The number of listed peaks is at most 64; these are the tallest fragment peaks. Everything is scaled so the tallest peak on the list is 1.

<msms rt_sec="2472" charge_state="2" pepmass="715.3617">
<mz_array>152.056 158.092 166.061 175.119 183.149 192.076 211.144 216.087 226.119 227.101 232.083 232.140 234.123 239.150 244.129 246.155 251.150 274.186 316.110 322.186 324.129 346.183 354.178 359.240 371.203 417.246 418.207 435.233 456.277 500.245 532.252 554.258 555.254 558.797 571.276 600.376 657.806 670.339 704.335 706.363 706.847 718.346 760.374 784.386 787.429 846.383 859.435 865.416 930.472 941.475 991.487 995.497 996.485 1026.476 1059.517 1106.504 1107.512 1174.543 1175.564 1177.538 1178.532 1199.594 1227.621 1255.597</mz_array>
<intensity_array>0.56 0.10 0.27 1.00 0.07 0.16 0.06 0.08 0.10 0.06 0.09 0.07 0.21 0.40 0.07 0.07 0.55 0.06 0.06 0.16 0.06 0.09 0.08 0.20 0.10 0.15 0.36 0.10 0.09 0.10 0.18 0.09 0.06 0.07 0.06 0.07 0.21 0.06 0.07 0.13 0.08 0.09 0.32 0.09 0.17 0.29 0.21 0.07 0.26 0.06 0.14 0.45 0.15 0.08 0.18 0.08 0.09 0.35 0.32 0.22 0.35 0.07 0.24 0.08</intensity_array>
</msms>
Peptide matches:
#1 VRDEAVGGPNPYR	99%
Modifications: none | Molecular formula: C61H96N20O20 | Mass error: -1.5 ppm | Explained intensity: 44% | Bond coverage: 8 of 12 | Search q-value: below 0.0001 | Source protein: Glutathione-dependent peroxiredoxin (SPO2103, Q5LRM2) | Organism: Ruegeria pomeroyi | Order not shown by the fragments: V1-R2, P9-N10, P11-Y12
Fragment assignments:
- y1-17, 158.092
- y1, 175.119
- b2-17, 239.150
- internal DEA, 316.110
- b3-17, 354.178
- b3, 371.203
- y3-17, 418.207
- y3, 435.233
- b4, 500.245
- y4-17, 532.252
- b5-17, 554.258
- b5, 571.276
- b6, 670.339
- p-18(2+), 706.363
- p-17(2+), 706.847
- y7, 760.374
- b8, 784.386
- y8, 859.435
- y9, 930.472
- b10, 995.497
- y10, 1059.517
- y11, 1174.543
- b12, 1255.597
Probable co-eluting peptide: IHADSSVSVADNGR (2+), giving y2 232.140, b2 251.150, b3 322.186, y3 346.183, y7 718.346, y11 1106.504, y12 1177.538

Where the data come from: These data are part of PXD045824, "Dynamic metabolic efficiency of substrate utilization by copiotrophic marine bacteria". Organisms in this study: Alteromonas macleodii and Ruegeria pomeroyi DSS-3. Sample details: strain: DSS-3; material: cells; medium: glucose + acetate. The digestion used trypsin. Spectra from Orbitrap Fusion.